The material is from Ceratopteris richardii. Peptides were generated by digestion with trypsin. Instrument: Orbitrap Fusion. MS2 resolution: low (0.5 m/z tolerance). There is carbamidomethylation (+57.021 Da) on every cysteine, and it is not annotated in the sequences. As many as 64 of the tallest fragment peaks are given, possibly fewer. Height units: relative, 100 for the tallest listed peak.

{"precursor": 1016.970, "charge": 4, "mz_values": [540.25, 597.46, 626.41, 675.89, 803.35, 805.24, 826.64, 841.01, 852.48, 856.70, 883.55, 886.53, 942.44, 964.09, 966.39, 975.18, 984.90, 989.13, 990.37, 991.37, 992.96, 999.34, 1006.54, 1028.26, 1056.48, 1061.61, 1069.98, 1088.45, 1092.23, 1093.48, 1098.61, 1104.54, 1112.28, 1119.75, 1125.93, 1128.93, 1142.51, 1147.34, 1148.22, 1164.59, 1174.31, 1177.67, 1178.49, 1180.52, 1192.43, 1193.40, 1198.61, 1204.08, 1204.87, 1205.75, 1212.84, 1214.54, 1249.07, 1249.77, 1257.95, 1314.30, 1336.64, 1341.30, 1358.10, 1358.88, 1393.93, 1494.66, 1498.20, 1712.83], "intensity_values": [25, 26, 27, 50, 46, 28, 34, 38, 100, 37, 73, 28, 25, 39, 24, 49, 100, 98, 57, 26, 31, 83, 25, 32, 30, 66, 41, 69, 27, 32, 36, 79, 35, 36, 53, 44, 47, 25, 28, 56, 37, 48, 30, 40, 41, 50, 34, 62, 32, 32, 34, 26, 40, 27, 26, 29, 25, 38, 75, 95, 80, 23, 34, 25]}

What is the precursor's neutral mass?
4063.851 Da [(m/z − 1.00728) × 4].

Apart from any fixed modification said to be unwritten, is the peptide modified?
Modified: yes (acetylation on the N-terminus).

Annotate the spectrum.
y6 at 626.41, y8 at 826.64, y9 at 883.55, y19++ at 964.09, y21++ at 1093.48, y22++ at 1128.93, y23++ at 1193.40, y24++ at 1257.95, y26++ at 1358.10, y27++ at 1393.93, y28+++ at 975.18, y31+++ at 1088.45, b7 at 803.35, b10 at 1142.51, b12++ at 675.89, b15++ at 841.01, b19++ at 1069.98, b21++ at 1177.67, b32+++ at 1147.34, b33+++ at 1180.52, b34+++ at 1204.08, b31+++ or b20-H2O++ at 1104.54

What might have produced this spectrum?
[+42.0106]-ASTEDKEPLEHASNEEAEESKPGAEEEDTGAEVAPIVK
ID confidence: near certain, 98%

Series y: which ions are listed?
y6, y8, y9, y19, y21, y22, y23, y24, y26, y27, y28 and y31.

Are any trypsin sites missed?
Total missed: 1 (after K6).